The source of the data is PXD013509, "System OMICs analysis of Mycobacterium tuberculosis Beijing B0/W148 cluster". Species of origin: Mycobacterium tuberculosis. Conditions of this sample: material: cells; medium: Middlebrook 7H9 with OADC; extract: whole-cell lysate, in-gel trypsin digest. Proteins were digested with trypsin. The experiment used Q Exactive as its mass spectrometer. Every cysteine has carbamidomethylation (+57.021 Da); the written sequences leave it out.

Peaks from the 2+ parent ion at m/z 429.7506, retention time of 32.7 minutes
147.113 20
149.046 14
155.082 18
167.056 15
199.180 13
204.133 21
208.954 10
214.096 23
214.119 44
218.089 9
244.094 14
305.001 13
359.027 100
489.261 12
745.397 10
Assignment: LAEEIVGK
Estimated probability: 90%
Mass error: +0.9 ppm | Explained intensity: 15% | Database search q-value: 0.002 | Protein: Acyl-CoA dehydrogenase FadE29 (fadE29, P71858) | Residues: 328-335 | Taxon: Mycobacterium tuberculosis | Measured neutral mass: 857.487 Da | Order not shown by the fragments: A2-V6
Peaks accounted for: 204.13 (y2); 147.11 (y1); 745.40 (y7)